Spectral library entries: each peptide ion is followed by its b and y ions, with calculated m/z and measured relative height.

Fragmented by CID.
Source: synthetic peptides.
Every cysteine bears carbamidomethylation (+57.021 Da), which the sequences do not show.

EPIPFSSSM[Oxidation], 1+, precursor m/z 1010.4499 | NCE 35
340.117/1 "y3"
340.187/1 "b3"
427.149/5 "y4"
437.239/1 "b4"
574.218/1 "y5"
584.308/2 "b5"
671.271/100 "y6"
671.340/100 "b6"
758.372/2 "b7"
784.355/5 "y7"
845.404/2 "b8"
881.407/1 "y8"

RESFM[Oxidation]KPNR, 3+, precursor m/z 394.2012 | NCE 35
145.085/1 "y2 2+"
175.119/1 "y1"
193.611/1 "y3 2+"
257.658/1 "y4 2+"
260.629/1 "b4 2+"
286.151/1 "b2"
289.162/1 "y2"
331.176/1 "y5 2+"
334.147/1 "b5 2+"
373.183/100 "b3"
386.215/17 "y3"
398.195/1 "b6 2+"
448.226/1 "y7 2+"
503.742/1 "b8 2+"
512.748/1 "y8 2+"
514.310/2 "y4"
520.251/4 "b4"
661.345/1 "y5"
667.287/5 "b5"
795.382/1 "b6"
895.445/1 "y7"

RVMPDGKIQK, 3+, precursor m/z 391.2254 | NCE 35
138.089/1 "y2 2+"
147.113/6 "y1"
194.112/1 "b3 2+"
256.177/5 "b2"
258.679/1 "y4 2+"
275.171/2 "y2"
287.190/100 "y5 2+"
300.152/1 "b5 2+"
387.217/1 "b3"
388.255/1 "y3"
449.252/3 "b8 2+"
458.750/1 "y8 2+"
484.270/1 "b4"
513.282/6 "b9 2+"
516.350/1 "y4"
573.372/3 "y5"
599.297/54 "b5"
656.318/2 "b6"
688.399/2 "y6"
784.413/1 "b7"
785.452/2 "y7"
897.497/1 "b8"
916.492/1 "y8"
1025.556/1 "b9"

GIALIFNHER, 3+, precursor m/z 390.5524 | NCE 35
152.584/1 "y2 2+"
171.113/100 "b2"
175.119/10 "y1"
221.114/1 "y3 2+"
242.150/34 "b3"
278.135/11 "y4 2+"
304.162/3 "y2"
351.670/33 "y5 2+"
355.234/27 "b4"
408.212/76 "y6 2+"
441.220/4 "y3"
464.754/81 "y7 2+"
468.318/10 "b5"
498.269/2 "b9 2+"
500.272/24 "y8 2+"
555.263/11 "y4"
556.814/3 "y9 2+"
615.386/2 "b6"
702.332/3 "y5"
729.429/1 "b7"
815.416/1 "y6"
866.488/1 "b8"

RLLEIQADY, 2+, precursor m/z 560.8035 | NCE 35
182.081/42 "y1"
270.192/3 "b2"
297.108/48 "y2"
313.205/7 "b5 2+"
368.145/30 "y3"
377.235/20 "b6 2+"
383.277/16 "b3"
412.753/23 "b7 2+"
470.267/78 "b8 2+"
496.204/46 "y4"
512.319/36 "b4"
609.288/19 "y5"
625.403/69 "b5"
738.330/7 "y6"
753.462/71 "b6"
824.499/71 "b7"
851.415/4 "y7"
939.526/100 "b8"
964.499/1 "y8"

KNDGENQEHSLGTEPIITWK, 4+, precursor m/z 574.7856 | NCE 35
167.100/1 "y2 2+"
179.590/1 "b3 2+"
208.100/1 "b4 2+"
243.145/1 "b2"
274.166/2 "y4 2+"
329.643/1 "b6 2+"
333.192/1 "y2"
358.172/1 "b3"
379.234/47 "y6 2+"
393.672/1 "b7 2+"
415.194/1 "b4"
418.190/1 "b11 3+"
434.240/6 "y3"
437.197/1 "b12 3+"
443.755/2 "y7 2+"
458.194/1 "b8 2+"
461.254/2 "y12 3+"
470.880/2 "b13 3+"
494.279/1 "y8 2+"
504.268/2 "y13 3+"
513.894/3 "b14 3+"
526.723/1 "b9 2+"
544.236/1 "b5"
546.245/8 "b15 3+"
546.954/25 "y14 3+"
547.324/25 "y4"
579.332/1 "y10 2+"
583.939/3 "b16 3+"
626.781/3 "b11 2+"
627.983/1 "y16 3+"
646.990/1 "y17 3+"
655.292/7 "b12 2+"
655.317/7 "b18 3+"
658.279/1 "b6"
660.408/4 "y5"
691.377/1 "y12 2+"
705.816/8 "b13 2+"
717.343/1 "b19 3+"
723.347/1 "y19 3+"
757.461/27 "y6"
770.337/100 "b14 2+"
786.338/1 "b7"
818.864/6 "b15 2+"
875.406/9 "b16 2+"
886.503/1 "y7"
915.380/1 "b8"
931.948/1 "b17 2+"
941.471/1 "y16 2+"
982.471/1 "b18 2+"
987.551/1 "y8"
1027.495/1 "y18 2+"
1044.572/1 "y9"
1052.439/1 "b9"
1075.511/1 "b19 2+"
1139.471/1 "b10"
1252.555/1 "b11"

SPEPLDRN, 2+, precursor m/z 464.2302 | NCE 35
133.061/1 "y1"
185.092/15 "b2"
259.140/3 "y4 2+"
289.162/8 "y2"
307.666/4 "y5 2+"
314.135/30 "b3"
372.188/3 "y6 2+"
398.203/5 "b7 2+"
404.189/16 "y3"
411.187/1 "b4"
420.714/18 "y7 2+"
517.273/6 "y4"
524.271/2 "b5"
614.326/100 "y5"
639.298/3 "b6"
743.368/14 "y6"
795.400/2 "b7"
840.421/1 "y7"

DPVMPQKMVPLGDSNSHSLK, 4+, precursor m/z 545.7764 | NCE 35
162.101/1 "y4 3+"
174.118/1 "y3 2+"
191.111/1 "y5 3+"
213.087/1 "b2"
229.126/1 "y6 3+"
258.136/1 "y7 3+"
260.197/1 "y2"
286.164/1 "y5 2+"
296.479/1 "y8 3+"
312.155/3 "b3"
315.486/1 "y9 3+"
343.185/1 "y6 2+"
347.229/1 "y3"
353.181/1 "y10 3+"
385.532/20 "y11 3+"
386.701/4 "y7 2+"
398.705/1 "b7 2+"
418.554/1 "y12 3+"
443.196/4 "b4"
444.215/2 "y8 2+"
462.234/1 "y13 3+"
464.225/11 "b8 2+"
472.725/6 "y9 2+"
484.288/2 "y4"
513.759/17 "b9 2+"
529.267/6 "y10 2+"
540.249/1 "b5"
562.286/1 "b10 2+"
571.320/1 "y5"
577.794/100 "y11 2+"
579.970/27 "y16 3+"
611.959/1 "b17 3+"
618.828/2 "b11 2+"
623.650/1 "y17 3+"
627.328/3 "y12 2+"
647.338/2 "b12 2+"
656.673/20 "y18 3+"
668.307/2 "b6"
678.664/1 "b19 3+"
685.363/3 "y6"
689.024/3 "y19 3+"
692.848/3 "y13 2+"
704.852/2 "b13 2+"
748.368/1 "b14 2+"
772.395/1 "y7"
796.402/2 "b7"
805.389/1 "b15 2+"
820.925/1 "y15 2+"
869.451/3 "y16 2+"
887.422/1 "y8"
917.435/1 "b17 2+"
927.443/5 "b8"
944.443/3 "y9"
984.506/1 "y18 2+"
1017.493/1 "b19 2+"
1026.511/3 "b9"
1057.527/1 "y10"
1123.564/1 "b10"
1154.580/1 "y11"

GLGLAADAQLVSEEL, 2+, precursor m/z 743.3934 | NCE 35
228.134/1 "b3"
261.145/5 "y2"
341.218/1 "b4"
390.187/2 "y3"
412.255/4 "b5"
477.219/44 "y4"
483.293/6 "b6"
576.288/11 "y5"
598.320/10 "b7"
669.357/10 "b8"
689.372/11 "y6"
797.415/13 "b9"
817.430/5 "y7"
888.467/3 "y8"
910.499/11 "b10"
1003.494/6 "y9"
1009.568/100 "b11"
1074.531/4 "y10"
1096.600/6 "b12"
1145.568/5 "y11"
1225.642/11 "b13"
1258.652/2 "y12"
1315.674/1 "y13"
1354.685/3 "b14"
1428.758/1 "y14"